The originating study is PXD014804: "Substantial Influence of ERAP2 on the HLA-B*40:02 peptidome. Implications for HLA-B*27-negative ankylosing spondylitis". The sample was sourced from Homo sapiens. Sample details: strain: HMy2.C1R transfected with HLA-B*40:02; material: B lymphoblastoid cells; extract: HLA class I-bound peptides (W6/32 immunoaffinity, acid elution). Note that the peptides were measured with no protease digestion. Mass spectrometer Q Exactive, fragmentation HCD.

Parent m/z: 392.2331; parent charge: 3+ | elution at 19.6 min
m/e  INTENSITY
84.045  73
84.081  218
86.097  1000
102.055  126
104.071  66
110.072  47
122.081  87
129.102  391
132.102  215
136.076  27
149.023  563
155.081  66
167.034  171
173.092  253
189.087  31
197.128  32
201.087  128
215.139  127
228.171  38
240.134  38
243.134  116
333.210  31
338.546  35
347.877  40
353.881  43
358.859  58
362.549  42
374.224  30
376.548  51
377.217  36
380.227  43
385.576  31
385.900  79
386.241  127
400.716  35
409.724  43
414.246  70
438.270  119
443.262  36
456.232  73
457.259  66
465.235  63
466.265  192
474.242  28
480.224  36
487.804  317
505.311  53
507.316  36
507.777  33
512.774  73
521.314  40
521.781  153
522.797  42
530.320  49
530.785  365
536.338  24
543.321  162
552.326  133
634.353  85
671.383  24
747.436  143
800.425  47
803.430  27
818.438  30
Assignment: AEVKIEKRTT
Match confidence: 0.99
Elemental formula: C50H91N15O17 | Calculated monoisotopic mass: 1173.6717 Da | Error: +4.9 ppm | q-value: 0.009 | Taxon: Homo sapiens | Residues the ladder does not order: R8-T10
Identified fragments: 84.045: immonium E-H2O; 84.081: immonium K-NH3; 86.097: immonium L/I; 102.055: y1-H2O; 173.092: a2; 201.087: b2; 374.224: y6 2+; 377.217: y3; 414.246: internal-EKR; 438.270: y7 2+; 487.804: y8 2+; 505.311: y4; 543.321: y9-H2O 2+; 552.326: y9 2+; 634.353: y5; 747.436: y6